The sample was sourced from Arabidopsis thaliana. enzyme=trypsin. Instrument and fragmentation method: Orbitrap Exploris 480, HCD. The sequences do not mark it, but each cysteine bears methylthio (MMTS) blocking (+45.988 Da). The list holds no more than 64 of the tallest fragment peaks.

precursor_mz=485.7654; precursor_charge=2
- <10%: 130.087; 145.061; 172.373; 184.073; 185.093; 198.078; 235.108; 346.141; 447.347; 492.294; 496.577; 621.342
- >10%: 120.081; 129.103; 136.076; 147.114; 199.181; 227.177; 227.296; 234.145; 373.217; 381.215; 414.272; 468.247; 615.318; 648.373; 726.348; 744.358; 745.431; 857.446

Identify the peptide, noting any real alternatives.
LIEFSFSK (confidence 0.99)

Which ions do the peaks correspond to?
{"120.081": "Imm-F", "129.103": "y1-H2O", "130.087": "y1-NH3", "147.114": "y1", "199.181": "a2", "227.177": "b2", "234.145": "y2", "235.108": "int(FS)", "381.215": "y3", "468.247": "y4", "615.318": "y5", "726.348": "y6-H2O", "744.358": "y6", "857.446": "y7"}

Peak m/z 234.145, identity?
Peak at m/z 234.145, assigned y2: the last 2 residues (SK), charge 1+.